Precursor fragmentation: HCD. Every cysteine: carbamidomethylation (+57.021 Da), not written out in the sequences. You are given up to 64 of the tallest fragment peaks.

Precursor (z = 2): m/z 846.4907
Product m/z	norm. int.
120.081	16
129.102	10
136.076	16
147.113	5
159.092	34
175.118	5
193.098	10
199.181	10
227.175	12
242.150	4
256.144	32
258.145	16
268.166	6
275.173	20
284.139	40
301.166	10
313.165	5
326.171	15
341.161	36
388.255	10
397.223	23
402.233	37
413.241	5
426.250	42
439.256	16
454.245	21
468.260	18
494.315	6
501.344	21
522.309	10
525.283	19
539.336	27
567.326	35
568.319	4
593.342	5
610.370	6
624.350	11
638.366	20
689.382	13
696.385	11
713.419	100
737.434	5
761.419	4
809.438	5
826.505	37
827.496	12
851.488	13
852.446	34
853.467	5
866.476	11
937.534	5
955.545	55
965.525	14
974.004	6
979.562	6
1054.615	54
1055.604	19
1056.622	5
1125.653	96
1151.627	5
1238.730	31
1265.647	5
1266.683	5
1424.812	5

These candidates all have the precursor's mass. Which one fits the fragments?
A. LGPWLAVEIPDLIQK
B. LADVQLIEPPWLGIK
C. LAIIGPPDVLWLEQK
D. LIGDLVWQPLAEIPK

Answer A: LGPWLAVEIPDLIQK.

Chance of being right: 0.99
Identified fragments: 129.102 y1-H2O, 147.113 y1, 159.092 W immonium, 199.181 internal-LI-CO, 227.175 internal-LI, 242.150 internal-IQ, 256.144 internal-PW-CO, 258.145 y2-NH3, 268.166 b3, 275.173 y2, 284.139 internal-PW, 326.171 internal-IPD, 341.161 internal-GPW, 388.255 y3, 397.223 internal-PWL, 413.241 internal-LAVE, 426.250 a4, 439.256 internal-VEIP, 454.245 b4, 468.260 internal-PWLA, 501.344 y4, 539.336 a5, 567.326 b5, 610.370 a6, 638.366 b6, 713.419 y6, 737.434 b7, 826.505 y7, 866.476 b8, 937.534 y8-H2O, 955.545 y8, 979.562 b9, 1054.615 y9, 1125.653 y10, 1238.730 y11, 1424.812 y12